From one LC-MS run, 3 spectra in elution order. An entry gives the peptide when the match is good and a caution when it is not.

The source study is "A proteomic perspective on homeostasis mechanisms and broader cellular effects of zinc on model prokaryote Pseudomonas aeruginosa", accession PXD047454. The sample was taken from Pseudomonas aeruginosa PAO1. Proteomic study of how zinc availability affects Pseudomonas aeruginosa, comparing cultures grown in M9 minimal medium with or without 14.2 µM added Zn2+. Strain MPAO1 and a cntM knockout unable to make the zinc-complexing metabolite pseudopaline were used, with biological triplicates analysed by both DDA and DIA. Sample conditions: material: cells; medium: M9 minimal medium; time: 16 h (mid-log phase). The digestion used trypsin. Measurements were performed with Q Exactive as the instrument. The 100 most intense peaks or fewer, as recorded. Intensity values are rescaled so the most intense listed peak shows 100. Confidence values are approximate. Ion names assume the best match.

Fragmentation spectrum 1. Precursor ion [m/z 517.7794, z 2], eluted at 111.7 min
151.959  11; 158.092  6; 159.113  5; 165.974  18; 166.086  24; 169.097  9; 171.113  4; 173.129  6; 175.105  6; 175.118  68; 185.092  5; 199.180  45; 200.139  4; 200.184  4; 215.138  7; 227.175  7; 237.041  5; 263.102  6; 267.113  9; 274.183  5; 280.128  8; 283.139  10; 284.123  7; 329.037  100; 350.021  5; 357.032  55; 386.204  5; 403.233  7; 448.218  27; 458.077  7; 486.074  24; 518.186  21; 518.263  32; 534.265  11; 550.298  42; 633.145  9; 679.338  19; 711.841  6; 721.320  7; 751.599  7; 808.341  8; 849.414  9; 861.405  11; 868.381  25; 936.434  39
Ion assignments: y1+ +F = 166.09 | y2+ +N = 280.13 | y4+ +PA = 448.22 | b2+ +LI = 227.18 | y2-NH3+ = 263.10 | a2+ = 199.18 | a2+ isotope = 200.18
Candidate sequences:
#1 LISATTPANF: leaning, 75%

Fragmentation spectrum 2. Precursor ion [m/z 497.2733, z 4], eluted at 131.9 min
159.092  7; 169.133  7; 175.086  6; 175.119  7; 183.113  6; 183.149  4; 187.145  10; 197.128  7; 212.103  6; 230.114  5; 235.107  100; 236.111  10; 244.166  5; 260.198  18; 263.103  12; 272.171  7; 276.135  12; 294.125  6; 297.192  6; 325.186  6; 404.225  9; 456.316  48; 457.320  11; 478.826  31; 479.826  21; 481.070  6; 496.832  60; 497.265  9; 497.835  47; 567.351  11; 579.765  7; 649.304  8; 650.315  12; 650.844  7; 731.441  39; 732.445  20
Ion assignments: no assignments
Candidate sequences: no reliable match

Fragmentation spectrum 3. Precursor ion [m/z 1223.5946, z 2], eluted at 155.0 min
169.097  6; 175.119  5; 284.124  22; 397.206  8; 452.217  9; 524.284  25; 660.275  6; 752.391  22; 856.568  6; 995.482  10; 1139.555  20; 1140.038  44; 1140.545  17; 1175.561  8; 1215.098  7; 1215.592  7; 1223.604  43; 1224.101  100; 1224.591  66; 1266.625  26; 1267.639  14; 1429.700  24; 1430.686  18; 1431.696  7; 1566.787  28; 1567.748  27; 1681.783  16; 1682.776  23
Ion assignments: no assignments
Candidate sequences: unidentified